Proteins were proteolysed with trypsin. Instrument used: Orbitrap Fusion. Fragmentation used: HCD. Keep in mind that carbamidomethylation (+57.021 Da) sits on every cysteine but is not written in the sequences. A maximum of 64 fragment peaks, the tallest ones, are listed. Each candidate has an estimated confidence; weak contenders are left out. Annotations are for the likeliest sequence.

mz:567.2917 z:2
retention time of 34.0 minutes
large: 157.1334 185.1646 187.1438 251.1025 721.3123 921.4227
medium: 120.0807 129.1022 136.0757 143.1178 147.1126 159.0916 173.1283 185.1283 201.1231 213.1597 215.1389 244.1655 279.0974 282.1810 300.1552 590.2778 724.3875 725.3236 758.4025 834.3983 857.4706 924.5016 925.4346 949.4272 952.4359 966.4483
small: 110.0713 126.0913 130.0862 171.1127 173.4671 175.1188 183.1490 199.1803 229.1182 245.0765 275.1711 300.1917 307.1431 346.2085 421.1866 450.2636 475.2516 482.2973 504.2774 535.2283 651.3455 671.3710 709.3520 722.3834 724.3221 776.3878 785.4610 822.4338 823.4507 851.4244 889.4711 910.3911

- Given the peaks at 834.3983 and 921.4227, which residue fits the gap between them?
  The difference is 87.0244, which corresponds to serine (S), residue mass 87.0320.

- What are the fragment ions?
  147.1126 is y1 +K; 307.1431 is y2 +C; 421.1866 is y3 +N; 535.2283 is y4 +N; 721.3123 is y5 +W; 834.3983 is y6 +I; 921.4227 is y7 +S; 213.1597 is b2 +VI; 300.1917 is b3 +S; 129.1022 is y1-H2O; 130.0862 is y1-NH3; 282.1810 is b3-H2O; 185.1646 is a2; 159.0916 is imm W

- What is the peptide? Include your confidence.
  VISIWNNCK
Estimated confidence: confident, 99%

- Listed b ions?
  b2 and b3.

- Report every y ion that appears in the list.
  y1, y2, y3, y4, y5, y6 and y7.

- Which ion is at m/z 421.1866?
  The annotation at m/z 421.1866 is y3, which stands for the last 3 residues (NCK), charge 1+.

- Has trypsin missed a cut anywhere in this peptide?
  None were missed.